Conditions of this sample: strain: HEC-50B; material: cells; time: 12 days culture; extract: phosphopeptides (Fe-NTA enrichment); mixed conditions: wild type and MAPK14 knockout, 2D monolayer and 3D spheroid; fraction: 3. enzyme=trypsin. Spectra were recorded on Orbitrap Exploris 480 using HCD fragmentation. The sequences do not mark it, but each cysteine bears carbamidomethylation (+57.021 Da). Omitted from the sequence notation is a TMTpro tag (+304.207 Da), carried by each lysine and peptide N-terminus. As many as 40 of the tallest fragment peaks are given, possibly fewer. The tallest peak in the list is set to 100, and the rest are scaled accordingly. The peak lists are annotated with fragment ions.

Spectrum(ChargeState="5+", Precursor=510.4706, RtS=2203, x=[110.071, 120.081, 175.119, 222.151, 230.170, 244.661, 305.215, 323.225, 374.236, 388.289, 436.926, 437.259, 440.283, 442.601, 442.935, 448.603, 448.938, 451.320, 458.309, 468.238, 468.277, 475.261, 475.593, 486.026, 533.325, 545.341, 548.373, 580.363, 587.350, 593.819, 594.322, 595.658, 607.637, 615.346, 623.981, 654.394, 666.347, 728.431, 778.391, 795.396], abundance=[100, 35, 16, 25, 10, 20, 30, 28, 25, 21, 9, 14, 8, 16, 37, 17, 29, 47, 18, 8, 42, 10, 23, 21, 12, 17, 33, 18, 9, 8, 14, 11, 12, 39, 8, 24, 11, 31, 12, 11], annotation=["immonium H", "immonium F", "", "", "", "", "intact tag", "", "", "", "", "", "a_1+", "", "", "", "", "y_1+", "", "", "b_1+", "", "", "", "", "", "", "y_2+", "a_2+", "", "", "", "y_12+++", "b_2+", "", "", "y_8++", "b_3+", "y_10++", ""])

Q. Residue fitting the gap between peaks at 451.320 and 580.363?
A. The peaks are 129.043 apart, matching glutamate (E) with residue mass 129.043.

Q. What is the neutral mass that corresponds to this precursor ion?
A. Taking the proton mass 1.00728 off the m/z and then multiplying by 5 gives 2547.317 Da.

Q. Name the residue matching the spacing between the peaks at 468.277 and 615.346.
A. The residue mass of phenylalanine (F) is 147.068, which matches the gap of 147.069.

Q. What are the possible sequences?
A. YFLHQSHEEREHAEK (0.99)

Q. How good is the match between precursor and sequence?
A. Referenced to the computed m/z of 510.4696, the error is +2.0 ppm.

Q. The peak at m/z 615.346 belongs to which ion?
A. m/z 615.346 is b_2+: the first 2 residues (YF), charge 1+.

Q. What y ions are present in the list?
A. y1, y2, y8, y10 and y12.

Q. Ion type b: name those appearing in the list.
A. b1, b2 and b3.